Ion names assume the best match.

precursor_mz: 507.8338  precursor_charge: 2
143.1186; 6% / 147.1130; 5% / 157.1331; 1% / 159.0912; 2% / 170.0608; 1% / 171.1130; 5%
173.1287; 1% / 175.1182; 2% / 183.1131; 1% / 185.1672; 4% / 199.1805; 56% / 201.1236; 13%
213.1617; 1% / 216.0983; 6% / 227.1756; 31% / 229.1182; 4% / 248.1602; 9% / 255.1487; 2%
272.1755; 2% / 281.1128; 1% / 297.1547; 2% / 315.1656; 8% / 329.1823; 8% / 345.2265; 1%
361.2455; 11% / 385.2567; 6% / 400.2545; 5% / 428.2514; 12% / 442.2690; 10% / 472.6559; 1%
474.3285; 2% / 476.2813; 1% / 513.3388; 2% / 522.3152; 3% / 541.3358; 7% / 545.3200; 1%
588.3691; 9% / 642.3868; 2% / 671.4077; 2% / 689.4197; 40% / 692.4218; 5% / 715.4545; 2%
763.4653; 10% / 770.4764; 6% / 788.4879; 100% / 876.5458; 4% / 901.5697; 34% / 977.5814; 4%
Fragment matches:
147.1130,y1 +K
248.1602,y2 +T
361.2455,y3 +L
474.3285,y4 +L
588.3691,y5 +N
689.4197,y6 +T
788.4879,y7 +V
901.5697,y8 +L
227.1756,b2 +IL
541.3358,b5 +VTN
671.4077,y6-H2O
770.4764,y7-H2O
199.1805,a2
513.3388,a5
173.1287,int. VT-CO
183.1131,int. VT-H2O
201.1236,int. VT
213.1617,int. LV
216.0983,int. TN
297.1547,int. VTN-H2O
315.1656,int. VTN
329.1823,int. TNL
428.2514,int. LVTN
442.2690,int. TNLL
Putative peptide: ILVTNLLTK
Confidence: 99%
Close rivals: nothing close
Molecular formula: C47H87N11O13 | Monoisotopic mass: 1013.6485 Da | Share of listed intensity explained: 83% | Bond coverage: 8 of 8 | Precursor neutral mass: 1013.653 Da | Residues whose order the peaks leave open: none

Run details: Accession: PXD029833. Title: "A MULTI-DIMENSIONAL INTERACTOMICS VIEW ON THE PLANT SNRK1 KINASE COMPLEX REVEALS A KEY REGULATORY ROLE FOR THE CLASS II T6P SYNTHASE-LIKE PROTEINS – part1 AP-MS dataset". Sample origin: Arabidopsis thaliana. Digestion protease: trypsin.